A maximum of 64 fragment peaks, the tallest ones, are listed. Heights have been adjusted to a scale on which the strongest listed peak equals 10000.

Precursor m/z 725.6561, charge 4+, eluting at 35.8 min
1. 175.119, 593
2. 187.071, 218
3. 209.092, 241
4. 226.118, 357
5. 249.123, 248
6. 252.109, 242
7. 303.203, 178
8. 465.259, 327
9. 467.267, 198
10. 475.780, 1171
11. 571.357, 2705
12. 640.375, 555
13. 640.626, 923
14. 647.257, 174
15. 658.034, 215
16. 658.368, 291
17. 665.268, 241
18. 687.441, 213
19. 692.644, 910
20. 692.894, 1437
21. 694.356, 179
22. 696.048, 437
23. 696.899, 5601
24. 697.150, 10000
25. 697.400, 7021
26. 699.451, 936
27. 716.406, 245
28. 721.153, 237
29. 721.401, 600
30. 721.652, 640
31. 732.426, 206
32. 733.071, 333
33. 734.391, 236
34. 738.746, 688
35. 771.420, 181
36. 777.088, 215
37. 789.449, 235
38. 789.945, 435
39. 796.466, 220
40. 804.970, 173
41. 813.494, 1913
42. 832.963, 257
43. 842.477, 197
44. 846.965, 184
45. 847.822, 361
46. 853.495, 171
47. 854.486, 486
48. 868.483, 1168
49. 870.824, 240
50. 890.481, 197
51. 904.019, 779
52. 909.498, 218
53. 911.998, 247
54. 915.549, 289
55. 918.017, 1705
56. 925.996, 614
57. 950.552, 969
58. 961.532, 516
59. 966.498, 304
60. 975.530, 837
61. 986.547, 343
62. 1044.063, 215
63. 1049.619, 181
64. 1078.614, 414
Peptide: DPEPQVRRVALVAFNSAVHNKPSLVR
P(correct): 0.90
Molecular formula: C128H211N41O36
Error: +0.4 ppm
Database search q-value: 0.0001
Protein: Cullin-associated NEDD8-dissociated protein 1 (Cand1, Q9VKY2)
Protein positions: 1033-1058
Residues the ladder does not order: P2-E3, P4-A13, P22-V25
Fragment assignments: 175.119 = y1, 571.357 = y5, 699.451 = y6, 813.494 = y7, 950.552 = y8, 475.780 = y8++, 1049.619 = y9, 853.495 = y23+++, 640.375 = y23++++, 696.899 = y25++++, 716.406 = b13++, 789.945 = b14++, 846.965 = b15++, 890.481 = b16++, 925.996 = b17++, 975.530 = b18++, 1044.063 = b19++, 734.391 = b20+++, 777.088 = b21+++, 796.466 = y7-NH3, 467.267 = y8-NH3++, 721.153 = precursor-H2O++++, 721.401 = precursor-NH3++++, 640.626 = y23++++ 13C, 697.150 = y25++++ 13C, 697.400 = y25++++ 13C2, 721.652 = precursor-NH3++++ 13C

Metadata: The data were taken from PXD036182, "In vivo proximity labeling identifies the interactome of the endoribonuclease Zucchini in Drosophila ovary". Organism of origin: Drosophila melanogaster. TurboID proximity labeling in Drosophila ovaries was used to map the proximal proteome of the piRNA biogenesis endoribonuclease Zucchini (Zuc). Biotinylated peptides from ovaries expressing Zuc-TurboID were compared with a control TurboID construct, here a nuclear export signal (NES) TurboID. Ovaries lysed in SDS, acetone precipitated, urea denatured, reduced, alkylated, trypsin digested; biotinylated peptides enriched on streptavidin beads and eluted with acetonitrile/TFA; label-free LC-MS/MS on Orbitrap Eclipse. The protease used was trypsin. The fragmentation method was HCD, and the measurements were made on Orbitrap Eclipse.